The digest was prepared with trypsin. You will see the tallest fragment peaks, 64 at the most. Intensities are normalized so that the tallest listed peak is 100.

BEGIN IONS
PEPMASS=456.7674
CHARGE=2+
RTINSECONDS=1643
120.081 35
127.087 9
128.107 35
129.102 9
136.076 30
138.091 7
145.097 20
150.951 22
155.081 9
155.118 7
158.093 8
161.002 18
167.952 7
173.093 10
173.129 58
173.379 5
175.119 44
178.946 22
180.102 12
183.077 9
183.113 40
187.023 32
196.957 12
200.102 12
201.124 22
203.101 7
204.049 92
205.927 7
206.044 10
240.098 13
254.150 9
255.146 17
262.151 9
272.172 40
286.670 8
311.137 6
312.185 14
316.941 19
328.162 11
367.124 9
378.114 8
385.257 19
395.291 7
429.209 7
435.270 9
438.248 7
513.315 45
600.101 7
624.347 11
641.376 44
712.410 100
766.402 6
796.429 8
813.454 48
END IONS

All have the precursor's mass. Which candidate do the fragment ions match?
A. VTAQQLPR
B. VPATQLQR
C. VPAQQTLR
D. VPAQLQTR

Answer: A
Matching b and y ions: 8 for A, 2 for B, 2 for C and 2 for D.

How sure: 0.99
Ions assigned:
- TA-CO internal, 145.10
- TA-H2O internal, 155.08
- y1-NH3+, 158.09
- TA internal, 173.09
- a2+, 173.13
- y1+, 175.12
- b2-H2O+, 183.11
- AQ internal, 200.10
- b2+, 201.12
- b3-H2O+, 254.15
- y2-NH3+, 255.15
- y2+, 272.17
- AQQ internal, 328.16
- y3+, 385.26
- TAQQ internal, 429.21
- y4+, 513.32
- y5+, 641.38
- y6+, 712.41
- y7-NH3+, 796.43
- y7+, 813.45